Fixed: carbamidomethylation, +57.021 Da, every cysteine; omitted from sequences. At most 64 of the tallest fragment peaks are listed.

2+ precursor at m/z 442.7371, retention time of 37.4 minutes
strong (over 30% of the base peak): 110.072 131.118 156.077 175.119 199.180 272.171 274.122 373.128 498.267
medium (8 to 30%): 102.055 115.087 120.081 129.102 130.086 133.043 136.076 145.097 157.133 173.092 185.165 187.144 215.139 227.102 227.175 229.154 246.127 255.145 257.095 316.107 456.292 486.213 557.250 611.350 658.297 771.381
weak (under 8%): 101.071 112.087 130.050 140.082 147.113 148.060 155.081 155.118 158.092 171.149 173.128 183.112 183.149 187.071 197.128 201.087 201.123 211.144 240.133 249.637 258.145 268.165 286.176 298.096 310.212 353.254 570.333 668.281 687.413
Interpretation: LCIPEPR
ID confidence: 98%
Competing matches: none
Chemical formula: C38H65N11O11S; Bonds covered: 5 of 6; From protein: NIL domain-containing protein (Synpcc7942_0917, Q31PS2); Position in protein: 14-20; Taxon: Synechococcus elongatus; Neutral mass: 883.460 Da
Assigned peaks:
175.119: y1
272.171: y2
498.267: y4
249.637: y4 2+
611.350: y5
771.381: y6
274.122: b2
158.092: y1-NH3
255.145: y2-NH3
246.127: a2
102.055: imm E
112.087: imm R-NH3
133.043: imm C(cam)

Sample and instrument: Sample organism: Synechococcus elongatus PCC 7942 = FACHB-805. Experimental condition: strain: PCC 7942; material: isolated thylakoid membranes; genotype: wild type; medium: BG11; treatment: growth light (40 µmol photons m-2 s-1); time: 14 days. Proteins were cut into peptides with trypsin. Acquisition instrument: Q Exactive.